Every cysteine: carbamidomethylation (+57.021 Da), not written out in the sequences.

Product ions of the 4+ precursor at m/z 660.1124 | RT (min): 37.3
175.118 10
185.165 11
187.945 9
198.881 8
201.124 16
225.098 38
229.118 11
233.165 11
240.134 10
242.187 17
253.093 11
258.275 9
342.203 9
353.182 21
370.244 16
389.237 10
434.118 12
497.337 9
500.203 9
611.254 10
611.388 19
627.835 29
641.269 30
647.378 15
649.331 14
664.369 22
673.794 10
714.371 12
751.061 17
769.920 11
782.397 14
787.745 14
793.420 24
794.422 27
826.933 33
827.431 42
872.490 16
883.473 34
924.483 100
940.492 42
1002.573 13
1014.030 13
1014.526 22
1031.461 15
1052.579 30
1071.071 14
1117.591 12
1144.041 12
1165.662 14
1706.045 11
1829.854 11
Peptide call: LKQQLFNLDDEKLKPYFQLEK
ID confidence: very strong
Modified residues: none | Chemical formula: C123H193N29O35 | Cleavages seen: 13 of 20 | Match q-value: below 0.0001 | Source protein: Peptidase family M3 Oligopeptidase A (Fjoh_0429, A5FMU9) | Location: 340-360 | Residues whose order the peaks leave open: L1-K2, Q4-L5, D9-E11, F17-Q18, L19-K21
Interpreted peaks: 201.124 internal-LD-CO, 229.118 internal-LD, 242.187 b2, 370.244 b3, 389.237 y3, 611.388 b5, 647.378 y10 2+, 649.331 internal-PYFQL, 664.369 y5, 826.933 y13 2+, 827.431 y6, 872.490 b7, 883.473 y14 2+, 924.483 y7, 940.492 y15 2+, 1014.030 y16 2+, 1014.526 y16 2+ isotope, 1052.579 y8, 1165.662 y9

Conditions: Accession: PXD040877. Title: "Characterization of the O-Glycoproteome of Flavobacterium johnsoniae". Derived from Flavobacterium johnsoniae UW101. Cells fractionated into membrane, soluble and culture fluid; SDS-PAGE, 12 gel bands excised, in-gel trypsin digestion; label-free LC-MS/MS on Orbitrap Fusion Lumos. The sample: strain: UW101; extract: SDS-PAGE gel bands, trypsin digest. Proteolysis was carried out with trypsin. Which instrument? Orbitrap Fusion Lumos.